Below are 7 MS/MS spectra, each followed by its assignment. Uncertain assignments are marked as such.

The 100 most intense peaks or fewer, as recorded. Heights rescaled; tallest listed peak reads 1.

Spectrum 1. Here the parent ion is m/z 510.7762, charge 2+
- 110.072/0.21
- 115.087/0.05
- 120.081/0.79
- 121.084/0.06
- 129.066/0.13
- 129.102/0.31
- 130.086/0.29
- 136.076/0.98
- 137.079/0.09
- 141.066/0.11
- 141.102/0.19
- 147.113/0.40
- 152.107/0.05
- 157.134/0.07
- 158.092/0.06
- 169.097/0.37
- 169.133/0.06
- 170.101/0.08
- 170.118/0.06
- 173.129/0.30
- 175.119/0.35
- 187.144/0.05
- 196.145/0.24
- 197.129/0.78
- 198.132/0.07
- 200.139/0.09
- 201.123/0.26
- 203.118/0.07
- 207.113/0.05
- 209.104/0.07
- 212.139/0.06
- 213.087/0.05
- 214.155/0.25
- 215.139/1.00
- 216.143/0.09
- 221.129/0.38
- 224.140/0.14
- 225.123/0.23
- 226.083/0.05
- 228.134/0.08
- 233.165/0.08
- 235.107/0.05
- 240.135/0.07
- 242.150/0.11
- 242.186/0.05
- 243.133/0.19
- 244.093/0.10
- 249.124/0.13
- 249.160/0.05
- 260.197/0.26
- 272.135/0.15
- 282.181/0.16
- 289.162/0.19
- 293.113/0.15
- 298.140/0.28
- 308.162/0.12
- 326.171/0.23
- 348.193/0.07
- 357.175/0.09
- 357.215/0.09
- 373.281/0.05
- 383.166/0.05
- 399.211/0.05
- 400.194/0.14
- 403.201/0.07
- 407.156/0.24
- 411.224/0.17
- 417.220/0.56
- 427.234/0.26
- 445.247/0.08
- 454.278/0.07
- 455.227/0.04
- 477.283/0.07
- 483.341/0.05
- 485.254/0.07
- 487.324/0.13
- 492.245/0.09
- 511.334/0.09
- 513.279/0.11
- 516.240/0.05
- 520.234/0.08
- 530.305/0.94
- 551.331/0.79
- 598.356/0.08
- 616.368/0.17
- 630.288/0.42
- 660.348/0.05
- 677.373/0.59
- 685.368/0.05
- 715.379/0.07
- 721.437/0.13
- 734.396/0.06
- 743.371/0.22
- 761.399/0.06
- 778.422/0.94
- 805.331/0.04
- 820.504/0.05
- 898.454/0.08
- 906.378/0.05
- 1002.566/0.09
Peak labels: y1 +R 175.12, y2 +N 289.16, y3 +Q 417.22, y4 +L 530.31, y5 +F 677.37, y6 +T 778.42, b2 +EL 243.13, y1-NH3 158.09, y2-NH3 272.14, y3-H2O 399.21, y3-NH3 400.19, y4-NH3 513.28, y5-NH3 660.35, y6-NH3 761.40, b2-H2O 225.12, b3-H2O 326.17, a2 215.14, imm F 120.08, imm F iso1 121.08, a2 iso1 216.14
Sequences that fit:
- ELTFLQNR (confidence 98%)
Intensity explained: 36% | Backbone bonds with an ion: 6 of 7

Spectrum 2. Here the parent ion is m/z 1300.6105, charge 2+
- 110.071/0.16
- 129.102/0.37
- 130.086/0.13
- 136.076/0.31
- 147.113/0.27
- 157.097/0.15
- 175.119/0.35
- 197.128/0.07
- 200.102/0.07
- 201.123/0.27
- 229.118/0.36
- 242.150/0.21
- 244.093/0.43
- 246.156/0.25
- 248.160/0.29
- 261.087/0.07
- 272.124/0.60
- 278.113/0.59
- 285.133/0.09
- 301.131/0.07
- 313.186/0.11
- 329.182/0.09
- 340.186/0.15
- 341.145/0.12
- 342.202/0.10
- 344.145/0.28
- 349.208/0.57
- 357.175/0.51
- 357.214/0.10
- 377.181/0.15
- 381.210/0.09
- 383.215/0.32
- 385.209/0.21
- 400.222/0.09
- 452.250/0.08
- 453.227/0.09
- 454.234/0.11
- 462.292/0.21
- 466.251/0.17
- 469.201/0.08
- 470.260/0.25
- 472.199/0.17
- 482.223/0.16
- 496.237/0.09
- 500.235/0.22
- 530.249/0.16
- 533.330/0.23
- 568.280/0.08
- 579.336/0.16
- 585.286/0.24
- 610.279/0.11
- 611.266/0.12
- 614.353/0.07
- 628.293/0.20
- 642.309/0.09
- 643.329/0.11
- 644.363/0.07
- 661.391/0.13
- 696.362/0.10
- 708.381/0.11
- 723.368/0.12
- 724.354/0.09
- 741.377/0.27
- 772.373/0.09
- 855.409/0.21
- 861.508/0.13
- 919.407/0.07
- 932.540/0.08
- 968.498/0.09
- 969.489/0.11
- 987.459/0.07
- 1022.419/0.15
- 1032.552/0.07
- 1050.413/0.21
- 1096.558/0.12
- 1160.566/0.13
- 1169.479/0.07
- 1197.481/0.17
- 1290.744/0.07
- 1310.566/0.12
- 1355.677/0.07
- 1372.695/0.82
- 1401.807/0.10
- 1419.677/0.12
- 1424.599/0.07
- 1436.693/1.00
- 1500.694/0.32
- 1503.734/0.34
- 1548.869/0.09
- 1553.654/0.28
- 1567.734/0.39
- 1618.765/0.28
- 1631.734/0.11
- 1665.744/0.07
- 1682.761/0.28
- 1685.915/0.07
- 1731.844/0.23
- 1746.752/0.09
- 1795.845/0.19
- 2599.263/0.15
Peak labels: y1 +R 175.12, y2 +A 246.16, y3 +H 383.22, y4 +M[Oxidation] 530.25, y5 +L 643.33, y6 +E 772.37, y7 +M[Oxidation] 919.41, y12 1500.69, y13 +M 1631.73, y14 +D 1746.75, b2 +GV 157.10, b3 +D 272.12, b4 +L 385.21, b5 +D 500.24, b6 +Q 628.29, b7 +L 741.38, b9 +LD 969.49, y4-CH4SO 466.25, y5-CH4SO 579.34, y6-CH4SO 708.38, y7-CH4SO 855.41, y8-CH4SO 968.50, y9-CH4SO 1096.56, y12-CH4SO 1436.69, y13-CH4SO 1567.73, y14-CH4SO 1682.76, y15-CH4SO 1795.85, b5-H2O 482.22, b6-H2O 610.28, b6-NH3 611.27, b7-H2O 723.37, b7-NH3 724.35, a2 129.10, a4 357.21, internal PNE 341.15, internal LLD 342.20, internal DLD 344.15, internal LDQ 357.18, internal PNEQ 469.20, internal LDQL 470.26, imm H 110.07
Sequences that fit:
- GVDLDQLLDMPNEQLM[Oxidation]ELM[Oxidation]HAR (confidence 99%)
Intensity explained: 47% | Backbone bonds with an ion: 16 of 21 | Protein match: 40S ribosomal protein S15 (LOC118274406, Q962R4)

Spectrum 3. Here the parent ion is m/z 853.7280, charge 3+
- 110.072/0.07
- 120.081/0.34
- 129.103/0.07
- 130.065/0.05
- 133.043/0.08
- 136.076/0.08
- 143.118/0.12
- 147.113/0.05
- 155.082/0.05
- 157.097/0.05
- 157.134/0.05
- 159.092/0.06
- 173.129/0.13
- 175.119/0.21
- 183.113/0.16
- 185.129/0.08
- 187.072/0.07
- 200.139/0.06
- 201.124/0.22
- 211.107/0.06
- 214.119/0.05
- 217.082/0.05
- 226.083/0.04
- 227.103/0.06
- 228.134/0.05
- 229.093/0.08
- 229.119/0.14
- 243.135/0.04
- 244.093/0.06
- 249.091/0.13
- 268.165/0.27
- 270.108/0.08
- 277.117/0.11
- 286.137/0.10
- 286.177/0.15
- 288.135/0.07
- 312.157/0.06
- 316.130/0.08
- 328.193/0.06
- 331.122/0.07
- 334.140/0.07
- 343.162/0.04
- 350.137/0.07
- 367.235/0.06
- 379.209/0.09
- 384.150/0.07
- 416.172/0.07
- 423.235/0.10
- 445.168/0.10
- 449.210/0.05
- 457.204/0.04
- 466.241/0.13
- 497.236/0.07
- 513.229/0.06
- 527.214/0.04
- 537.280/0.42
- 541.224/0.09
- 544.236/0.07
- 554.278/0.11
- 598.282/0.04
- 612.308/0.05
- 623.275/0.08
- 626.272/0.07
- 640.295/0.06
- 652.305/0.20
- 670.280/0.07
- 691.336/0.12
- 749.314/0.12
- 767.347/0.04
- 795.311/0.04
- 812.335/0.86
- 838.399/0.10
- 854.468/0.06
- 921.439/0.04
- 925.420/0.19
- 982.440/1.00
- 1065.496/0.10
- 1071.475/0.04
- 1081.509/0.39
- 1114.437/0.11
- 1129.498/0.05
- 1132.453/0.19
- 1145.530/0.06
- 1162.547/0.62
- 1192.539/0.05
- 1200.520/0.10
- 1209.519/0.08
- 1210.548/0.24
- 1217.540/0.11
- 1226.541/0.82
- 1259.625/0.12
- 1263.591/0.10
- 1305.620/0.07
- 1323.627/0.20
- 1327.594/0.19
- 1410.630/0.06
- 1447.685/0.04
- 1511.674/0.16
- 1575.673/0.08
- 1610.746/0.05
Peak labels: y1 +R 175.12, y3 +FT 423.24, y4 +M 554.28, y5 +H 691.34, y6 +F 838.40, y9 +GSM[Oxidation] 1129.50, y10 +P 1226.54, y11 +T 1327.59, y13 +TM[Oxidation] 1575.67, b2 +LS 201.12, y7-CH4SO 921.44, y9-CH4SO 1065.50, y10-CH4SO 1162.55, y10-NH3 1209.52, y11-CH4SO 1263.59, y12-CH4SO 1410.63, y13-CH4SO 1511.67, y14-CH4SO 1610.75, b2-H2O 183.11, b3-H2O 312.16, b5-NH3 541.22, b6-NH3 640.30, a2 173.13, internal SEN 331.12, internal NVE 343.16, internal TM[Oxidation]T 350.14, internal FHM 416.17, internal SENN 445.17, internal VTM[Oxidation]T 449.21, internal ENNV 457.20, imm H 110.07, imm F 120.08
Sequences that fit:
- LSENNVEVVTM[Oxidation]TPGSM[Oxidation]FHMFTR (confidence 90%)
Intensity explained: 36% | Backbone bonds with an ion: 10 of 21

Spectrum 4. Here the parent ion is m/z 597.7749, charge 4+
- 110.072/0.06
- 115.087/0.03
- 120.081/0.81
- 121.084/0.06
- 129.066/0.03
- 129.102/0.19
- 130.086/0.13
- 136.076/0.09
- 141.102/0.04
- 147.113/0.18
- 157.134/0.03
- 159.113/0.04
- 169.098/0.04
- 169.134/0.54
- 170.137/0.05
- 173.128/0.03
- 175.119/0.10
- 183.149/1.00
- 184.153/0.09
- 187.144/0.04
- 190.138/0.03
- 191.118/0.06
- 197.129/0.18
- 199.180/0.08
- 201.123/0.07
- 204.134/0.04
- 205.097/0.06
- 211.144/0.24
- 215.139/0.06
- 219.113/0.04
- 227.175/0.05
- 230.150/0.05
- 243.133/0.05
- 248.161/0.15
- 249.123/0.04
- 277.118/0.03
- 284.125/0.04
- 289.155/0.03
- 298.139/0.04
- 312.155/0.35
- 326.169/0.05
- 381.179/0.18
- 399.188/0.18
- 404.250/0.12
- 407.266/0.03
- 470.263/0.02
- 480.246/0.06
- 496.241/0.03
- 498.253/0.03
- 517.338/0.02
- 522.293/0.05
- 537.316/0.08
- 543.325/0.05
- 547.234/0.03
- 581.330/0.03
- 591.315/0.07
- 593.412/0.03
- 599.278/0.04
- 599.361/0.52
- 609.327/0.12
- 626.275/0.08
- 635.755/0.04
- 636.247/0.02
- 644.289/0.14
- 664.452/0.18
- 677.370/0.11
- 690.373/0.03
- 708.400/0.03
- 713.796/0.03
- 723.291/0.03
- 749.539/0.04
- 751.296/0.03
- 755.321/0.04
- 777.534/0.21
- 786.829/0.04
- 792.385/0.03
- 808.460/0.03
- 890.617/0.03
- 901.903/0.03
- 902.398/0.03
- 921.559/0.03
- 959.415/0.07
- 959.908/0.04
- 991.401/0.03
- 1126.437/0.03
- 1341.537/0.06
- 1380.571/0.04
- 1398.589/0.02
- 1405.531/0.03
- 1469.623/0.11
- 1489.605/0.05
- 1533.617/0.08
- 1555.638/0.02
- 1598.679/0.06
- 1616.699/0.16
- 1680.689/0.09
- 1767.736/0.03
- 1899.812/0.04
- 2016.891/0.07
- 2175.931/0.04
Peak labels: none
Sequences that fit: no reliable match

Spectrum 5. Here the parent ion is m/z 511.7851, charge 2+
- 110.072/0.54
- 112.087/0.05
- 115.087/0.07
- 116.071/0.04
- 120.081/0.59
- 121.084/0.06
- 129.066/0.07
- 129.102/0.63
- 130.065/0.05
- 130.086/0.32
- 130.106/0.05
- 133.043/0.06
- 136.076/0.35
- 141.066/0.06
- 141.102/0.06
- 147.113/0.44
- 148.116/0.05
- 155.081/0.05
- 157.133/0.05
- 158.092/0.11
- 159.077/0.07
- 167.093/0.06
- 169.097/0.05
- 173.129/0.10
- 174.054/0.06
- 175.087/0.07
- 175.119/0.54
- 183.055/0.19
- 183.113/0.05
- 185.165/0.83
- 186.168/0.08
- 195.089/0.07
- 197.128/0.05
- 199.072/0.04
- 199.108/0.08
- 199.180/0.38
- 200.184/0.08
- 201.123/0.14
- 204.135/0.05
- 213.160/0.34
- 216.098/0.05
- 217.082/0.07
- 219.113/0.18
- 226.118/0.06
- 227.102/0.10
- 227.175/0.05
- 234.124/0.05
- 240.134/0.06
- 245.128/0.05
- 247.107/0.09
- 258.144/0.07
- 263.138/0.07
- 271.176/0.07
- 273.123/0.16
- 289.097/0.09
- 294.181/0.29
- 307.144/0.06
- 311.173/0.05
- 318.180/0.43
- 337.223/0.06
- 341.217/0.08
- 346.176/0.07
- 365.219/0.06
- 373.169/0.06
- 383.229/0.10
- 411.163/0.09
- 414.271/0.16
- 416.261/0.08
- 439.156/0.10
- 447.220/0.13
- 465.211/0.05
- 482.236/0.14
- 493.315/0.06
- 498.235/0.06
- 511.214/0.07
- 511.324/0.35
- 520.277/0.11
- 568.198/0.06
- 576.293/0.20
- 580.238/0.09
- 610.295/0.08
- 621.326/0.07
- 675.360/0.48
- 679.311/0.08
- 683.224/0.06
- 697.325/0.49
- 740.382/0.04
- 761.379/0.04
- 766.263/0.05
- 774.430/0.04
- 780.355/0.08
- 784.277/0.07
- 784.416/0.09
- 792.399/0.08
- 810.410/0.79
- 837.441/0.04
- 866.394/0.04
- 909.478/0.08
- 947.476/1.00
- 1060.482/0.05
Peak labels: y1 +R 175.12, y4 +YGS 482.24, y5 +Q 610.30, y6 +S 697.33, y7 +L 810.41, y8 +V 909.48, b2 +LV 213.16, y1-NH3 158.09, y4-NH3 465.21, y6-H2O 679.31, y7-H2O 792.40, a2 185.17, imm R-NH3 112.09, imm Y 136.08, a2 iso1 186.17
Sequences that fit:
- LVLSQYGSR (confidence 95%)
Intensity explained: 27% | Backbone bonds with an ion: 6 of 8 | Protein match: Nucleolar protein 9 (LOC118277547, A0A9R0ERY4)

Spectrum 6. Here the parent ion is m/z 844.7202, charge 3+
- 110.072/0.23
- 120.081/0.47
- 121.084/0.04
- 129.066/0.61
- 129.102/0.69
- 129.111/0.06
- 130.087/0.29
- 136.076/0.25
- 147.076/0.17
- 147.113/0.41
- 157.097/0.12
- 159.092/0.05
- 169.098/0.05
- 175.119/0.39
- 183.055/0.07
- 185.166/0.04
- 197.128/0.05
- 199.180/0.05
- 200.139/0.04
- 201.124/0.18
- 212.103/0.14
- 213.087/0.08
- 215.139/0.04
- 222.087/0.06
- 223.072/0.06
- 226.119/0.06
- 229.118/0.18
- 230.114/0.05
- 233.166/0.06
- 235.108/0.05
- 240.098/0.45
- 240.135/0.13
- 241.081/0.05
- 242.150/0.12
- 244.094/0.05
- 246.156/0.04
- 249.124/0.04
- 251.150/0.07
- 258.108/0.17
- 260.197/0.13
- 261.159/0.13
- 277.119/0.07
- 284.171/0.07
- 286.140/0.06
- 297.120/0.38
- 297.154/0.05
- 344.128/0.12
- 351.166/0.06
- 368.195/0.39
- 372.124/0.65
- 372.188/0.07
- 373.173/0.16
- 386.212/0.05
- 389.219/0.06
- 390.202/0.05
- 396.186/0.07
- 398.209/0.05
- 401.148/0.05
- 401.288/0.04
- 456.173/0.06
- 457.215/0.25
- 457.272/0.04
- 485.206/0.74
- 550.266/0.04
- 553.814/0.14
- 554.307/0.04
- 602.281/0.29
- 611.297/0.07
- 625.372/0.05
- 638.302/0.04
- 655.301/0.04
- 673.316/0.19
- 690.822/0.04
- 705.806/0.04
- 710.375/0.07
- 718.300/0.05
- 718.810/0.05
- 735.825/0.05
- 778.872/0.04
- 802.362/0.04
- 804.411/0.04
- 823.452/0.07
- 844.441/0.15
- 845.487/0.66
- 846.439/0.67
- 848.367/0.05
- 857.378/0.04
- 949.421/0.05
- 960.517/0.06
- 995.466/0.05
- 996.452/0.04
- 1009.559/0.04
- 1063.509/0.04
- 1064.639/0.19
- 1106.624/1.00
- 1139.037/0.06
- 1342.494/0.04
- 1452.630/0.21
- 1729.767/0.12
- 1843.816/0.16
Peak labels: none
Sequences that fit: no peptide assigned

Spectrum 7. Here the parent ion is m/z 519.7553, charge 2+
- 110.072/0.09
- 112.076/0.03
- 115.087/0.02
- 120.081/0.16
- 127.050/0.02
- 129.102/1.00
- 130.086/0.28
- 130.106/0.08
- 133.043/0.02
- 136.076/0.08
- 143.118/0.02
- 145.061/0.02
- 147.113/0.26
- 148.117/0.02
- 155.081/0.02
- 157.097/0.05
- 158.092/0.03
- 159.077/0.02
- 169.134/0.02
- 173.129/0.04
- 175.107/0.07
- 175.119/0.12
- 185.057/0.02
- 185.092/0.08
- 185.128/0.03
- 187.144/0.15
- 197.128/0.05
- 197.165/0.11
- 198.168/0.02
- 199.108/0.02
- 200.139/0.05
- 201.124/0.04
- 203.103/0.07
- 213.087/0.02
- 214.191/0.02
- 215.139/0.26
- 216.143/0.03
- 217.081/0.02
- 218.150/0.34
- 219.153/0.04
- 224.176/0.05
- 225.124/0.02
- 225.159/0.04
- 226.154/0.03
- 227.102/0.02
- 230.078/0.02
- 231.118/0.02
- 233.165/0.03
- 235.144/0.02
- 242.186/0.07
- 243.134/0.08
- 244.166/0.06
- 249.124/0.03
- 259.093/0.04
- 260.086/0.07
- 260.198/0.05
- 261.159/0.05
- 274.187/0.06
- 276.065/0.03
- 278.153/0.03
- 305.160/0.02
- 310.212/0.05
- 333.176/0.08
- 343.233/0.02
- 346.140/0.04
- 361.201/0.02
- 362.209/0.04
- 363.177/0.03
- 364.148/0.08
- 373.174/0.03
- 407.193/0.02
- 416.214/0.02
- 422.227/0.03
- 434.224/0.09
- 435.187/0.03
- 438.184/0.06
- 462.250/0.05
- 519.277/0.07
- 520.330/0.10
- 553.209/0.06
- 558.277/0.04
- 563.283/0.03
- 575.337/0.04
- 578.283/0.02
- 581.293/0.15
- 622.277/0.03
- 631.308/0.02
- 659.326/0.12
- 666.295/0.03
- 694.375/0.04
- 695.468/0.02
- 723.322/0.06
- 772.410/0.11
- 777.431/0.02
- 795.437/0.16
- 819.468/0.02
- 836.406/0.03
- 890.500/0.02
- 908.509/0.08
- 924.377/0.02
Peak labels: y1 +R 175.12, y2 +W 361.20, y4 +NM[Oxidation] 622.28, y5 +T 723.32, y6 +L 836.41, b2 +TT 203.10, y1-NH3 158.09, y4-CH4SO 558.28, y5-CH4SO 659.33, y6-CH4SO 772.41, b2-H2O 185.09, a2 175.11
Sequences that fit:
- TTLTNM[Oxidation]WR (confidence 75%)
- none of these (confidence 25%)

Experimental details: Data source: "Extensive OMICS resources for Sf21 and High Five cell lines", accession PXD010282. Organisms in this study: Spodoptera frugiperda and Trichoplusia ni. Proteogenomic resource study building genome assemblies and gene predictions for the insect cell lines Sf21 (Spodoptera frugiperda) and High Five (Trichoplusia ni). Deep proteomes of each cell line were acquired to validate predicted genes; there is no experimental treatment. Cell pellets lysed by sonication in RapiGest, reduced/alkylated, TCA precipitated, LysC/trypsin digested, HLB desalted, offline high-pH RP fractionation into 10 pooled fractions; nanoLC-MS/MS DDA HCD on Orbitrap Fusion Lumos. Proteolytic enzyme: trypsin. Where isotope peaks gave a fragment's charge, it was converted to its singly charged m/z.